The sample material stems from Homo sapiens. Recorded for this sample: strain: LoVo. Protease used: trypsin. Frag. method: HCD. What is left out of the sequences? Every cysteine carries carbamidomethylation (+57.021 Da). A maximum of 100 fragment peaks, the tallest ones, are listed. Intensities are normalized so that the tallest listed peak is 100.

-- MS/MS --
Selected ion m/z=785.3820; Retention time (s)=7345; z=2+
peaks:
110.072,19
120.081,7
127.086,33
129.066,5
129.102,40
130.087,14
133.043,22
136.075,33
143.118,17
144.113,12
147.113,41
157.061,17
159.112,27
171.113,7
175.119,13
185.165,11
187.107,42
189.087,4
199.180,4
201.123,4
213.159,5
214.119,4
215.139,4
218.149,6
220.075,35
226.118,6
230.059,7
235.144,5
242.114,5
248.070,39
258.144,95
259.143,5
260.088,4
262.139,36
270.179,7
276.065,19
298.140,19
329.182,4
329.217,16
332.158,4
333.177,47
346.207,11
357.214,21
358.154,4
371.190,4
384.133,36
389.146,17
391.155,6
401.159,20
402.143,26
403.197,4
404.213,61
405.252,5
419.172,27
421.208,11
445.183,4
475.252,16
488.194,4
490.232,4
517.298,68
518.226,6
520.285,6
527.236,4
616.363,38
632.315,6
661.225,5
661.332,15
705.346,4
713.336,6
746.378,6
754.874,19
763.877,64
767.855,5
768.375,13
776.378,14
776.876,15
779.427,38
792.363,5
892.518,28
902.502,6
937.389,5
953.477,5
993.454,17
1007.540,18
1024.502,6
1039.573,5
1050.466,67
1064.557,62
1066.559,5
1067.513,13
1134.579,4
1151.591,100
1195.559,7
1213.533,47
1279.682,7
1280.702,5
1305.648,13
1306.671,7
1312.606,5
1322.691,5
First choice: CSK[Carbamyl]SGDLYVLAADK, probability 50% or [Carbamyl]-CSKSGDLYVLAADK, probability 50%
From protein: Isoleucine--tRNA ligase, mitochondrial (IARS2, Q9NSE4)
Position in protein: 323-336
Taxon: Homo sapiens
Observed mass: 1568.749 Da
Peaks accounted for for the leading candidate: 147.113 is y1, 262.139 is y2, 333.177 is y3, 404.213 is y4, 517.298 is y5, 616.363 is y6, 779.427 is y7, 892.518 is y8, 1007.540 is y9, 1064.557 is y10, 1151.591 is y11, 1322.691 is y12, 248.070 is b2, 419.172 is b3, 527.236 is b9(2+), 129.102 is y1-H2O, 130.087 is y1-NH3, 230.059 is b2-H2O, 401.159 is b3-H2O, 402.143 is b3-NH3, 488.194 is b4-H2O, 661.225 is b6-NH3, 518.226 is b9-H2O(2+), 133.043 is a1, 220.075 is a2, 776.378 is p-H2O(2+), 185.165 is internal VL-CO, 213.159 is internal VL, 260.088 is internal SGD, 371.190 is internal LAAD, 136.075 is immonium Y, 776.876 is p-H2O(2+) isotope